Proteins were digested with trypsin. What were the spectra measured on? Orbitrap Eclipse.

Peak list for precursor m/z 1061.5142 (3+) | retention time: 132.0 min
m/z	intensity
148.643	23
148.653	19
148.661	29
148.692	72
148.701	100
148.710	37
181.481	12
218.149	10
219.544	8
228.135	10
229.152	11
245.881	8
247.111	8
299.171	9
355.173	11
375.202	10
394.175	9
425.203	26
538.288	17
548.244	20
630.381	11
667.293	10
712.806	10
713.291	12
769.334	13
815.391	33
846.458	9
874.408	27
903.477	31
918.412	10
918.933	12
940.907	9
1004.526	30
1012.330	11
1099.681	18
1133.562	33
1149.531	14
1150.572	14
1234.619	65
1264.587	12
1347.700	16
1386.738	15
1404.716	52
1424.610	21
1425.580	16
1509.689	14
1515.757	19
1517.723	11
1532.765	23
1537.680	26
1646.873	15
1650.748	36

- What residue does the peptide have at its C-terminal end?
  That is lysine (K).

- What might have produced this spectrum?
  ERFDPTQFQDC[+57.0215]IIQGLTETGTDLEAVAK (confident)

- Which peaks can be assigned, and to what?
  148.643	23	none
148.653	19	none
148.661	29	none
148.692	72	none
148.701	100	none
148.710	37	none
181.481	12	none
218.149	10	y2
219.544	8	none
228.135	10	none
229.152	11	none
245.881	8	none
247.111	8	none
299.171	9	internal-IQG
355.173	11	none
375.202	10	none
394.175	9	none
425.203	26	none
538.288	17	none
548.244	20	b4
630.381	11	y6
667.293	10	none
712.806	10	b11++
713.291	12	none
769.334	13	b12++
815.391	33	none
846.458	9	y8
874.408	27	b7
903.477	31	y9
918.412	10	b15++
918.933	12	none
940.907	9	none
1004.526	30	y10
1012.330	11	none
1099.681	18	none
1133.562	33	y11
1149.531	14	b9
1150.572	14	none
1234.619	65	y12
1264.587	12	none
1347.700	16	y13
1386.738	15	y14-H2O
1404.716	52	y14
1424.610	21	b11
1425.580	16	none
1509.689	14	b27-H2O++
1515.757	19	y15-NH3
1517.723	11	none
1532.765	23	y15
1537.680	26	b12
1646.873	15	none
1650.748	36	b13

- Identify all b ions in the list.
  b4, b7, b9, b11, b12, b13 and b15.

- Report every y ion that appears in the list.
  y2, y6, y8, y9, y10, y11, y12, y13, y14 and y15.

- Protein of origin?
  eIF5-mimic protein 2 (BZW1, Q7L1Q6), residues 25 to 52.

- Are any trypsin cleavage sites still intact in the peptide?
  The number of missed sites is 1: after R2.